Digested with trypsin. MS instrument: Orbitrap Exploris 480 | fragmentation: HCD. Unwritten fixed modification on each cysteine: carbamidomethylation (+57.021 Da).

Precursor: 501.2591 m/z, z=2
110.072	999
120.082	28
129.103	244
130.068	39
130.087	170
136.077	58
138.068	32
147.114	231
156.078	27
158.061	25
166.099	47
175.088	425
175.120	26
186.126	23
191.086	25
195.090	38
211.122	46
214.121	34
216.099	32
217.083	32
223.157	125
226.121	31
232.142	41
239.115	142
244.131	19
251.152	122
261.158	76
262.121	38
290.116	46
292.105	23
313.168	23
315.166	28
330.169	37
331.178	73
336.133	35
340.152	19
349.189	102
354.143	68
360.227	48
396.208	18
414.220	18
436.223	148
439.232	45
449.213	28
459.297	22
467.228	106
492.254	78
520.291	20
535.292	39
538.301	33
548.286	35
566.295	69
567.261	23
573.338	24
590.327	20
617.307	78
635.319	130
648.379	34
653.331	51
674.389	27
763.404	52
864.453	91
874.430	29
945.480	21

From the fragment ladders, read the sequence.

Charge 2+ and m/z 501.2591 put the neutral mass of the precursor at 1000.504 Da.

The y series goes from the C-terminus, and its starting value is water plus a proton (19.018):
y1 147.114: +128.096 = K
y 349.189: +202.075 = a gap that could be A + M, or D + S
y 436.223: +87.034 = S
y 535.292: +99.069 = V
y 648.379: +113.087 = L/I
y 763.404: +115.025 = D
y 864.453: +101.049 = T
Going from the last y ion to the whole peptide (MH+): 137.06 = H

b ladder, read from the N-terminal end, beginning with a proton (1.007):
b2 239.115: +238.108 = a gap that could be H + T
b3 354.143: +115.028 = D
b4 467.228: +113.085 = L/I
b5 566.295: +99.067 = V
b6 653.331: +87.036 = S
Last b -> MH+ - H2O (whole peptide): 330.17 = a gap (residues unknown)

What the steps support is HTDLVS[202.075]K; they leave the rest open. L is written for L/I.

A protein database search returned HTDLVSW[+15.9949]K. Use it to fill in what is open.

The gap of 202.075 is W[+15.9949], calculated 202.074.
The peptide's calculated mass is 1000.498 Da.

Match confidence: 0.90
Peak annotations:
Imm-H	110.072
y1-H2O	129.103
y1	147.114
y1-NH3	130.087
y3	436.223
b2	239.115
b6-H2O	635.319
b4	467.228
y2	349.189
y7	864.453
p-H2O^2	492.254
y2-H2O	331.178
b5	566.295
b3	354.143
y6	763.404
b6	653.331
a2	211.122
internal SW[+15.9949]	290.116
a4	439.232
y4	535.292
internal SW[+15.9949]-CO	262.121
internal TDL	330.169
b5-H2O	548.286
b3-H2O	336.133
y5	648.379
a5	538.301
internal TD	217.083
b4-H2O	449.213